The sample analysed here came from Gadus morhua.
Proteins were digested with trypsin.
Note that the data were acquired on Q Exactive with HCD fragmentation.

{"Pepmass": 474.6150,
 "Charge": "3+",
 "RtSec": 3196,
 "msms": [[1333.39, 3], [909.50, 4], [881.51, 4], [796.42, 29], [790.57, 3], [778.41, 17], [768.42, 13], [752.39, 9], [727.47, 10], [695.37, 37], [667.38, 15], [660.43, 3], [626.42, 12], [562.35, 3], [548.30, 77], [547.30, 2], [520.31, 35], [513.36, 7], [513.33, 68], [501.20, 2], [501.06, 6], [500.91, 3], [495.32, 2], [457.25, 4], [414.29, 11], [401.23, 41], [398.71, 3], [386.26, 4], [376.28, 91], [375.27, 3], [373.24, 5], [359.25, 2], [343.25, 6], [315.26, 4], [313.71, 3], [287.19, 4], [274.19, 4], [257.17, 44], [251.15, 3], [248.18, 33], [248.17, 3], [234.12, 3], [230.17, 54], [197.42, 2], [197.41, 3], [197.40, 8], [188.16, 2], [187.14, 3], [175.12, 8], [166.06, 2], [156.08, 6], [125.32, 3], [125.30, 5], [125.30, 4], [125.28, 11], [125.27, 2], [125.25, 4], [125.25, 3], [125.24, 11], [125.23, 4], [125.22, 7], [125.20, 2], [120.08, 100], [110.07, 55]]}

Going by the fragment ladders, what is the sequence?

Precursor: m/z 474.6150; charge: 3+; neutral mass: 1420.823 Da.

With water plus a proton (19.018) as the starting point, the y ladder from the C-terminus reads:
y1 376.28: +357.26 = K(+229.16)
y2 513.33: +137.05 = H
y3 626.42: +113.09 = L/I
y4 727.47: +101.05 = T
Gap between the last y ion and the whole peptide (MH+): 694.36 = residues left unassigned

Here is the b series, read from the N-terminus and starting from a proton (1.007):
b1 287.19: +286.18 = G with the terminal +229.16
b2 401.23: +114.04 = N
b3 548.30: +147.07 = F
b4 695.37: +147.07 = F
b5 796.42: +101.05 = T
b6 909.50: +113.08 = L/I
(MH+ - H2O) less the final b ion: 494.32 = a gap consistent with H + K(+229.16)

Result: (+229.16)-GNFFTLHK(+229.16), 1420.823 Da (calculated). Caveat: nothing in these steps tells L from I.

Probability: 0.99
Marked peaks:
110.07  H immonium
120.08  F immonium
230.17  tag ion
251.15  int. LH
257.17  y(2)++
287.19  b(1)
313.71  y(3)++
359.25  y(1)-NH3
373.24  a(2)
376.28  y(1)
401.23  b(2)
495.32  y(2)-H2O
513.33  y(2)
520.31  a(3)
548.30  b(3)
626.42  y(3)
667.38  a(4)
695.37  b(4)
727.47  y(4)
768.42  a(5)
778.41  b(5)-H2O
796.42  b(5)
881.51  a(6)
909.50  b(6)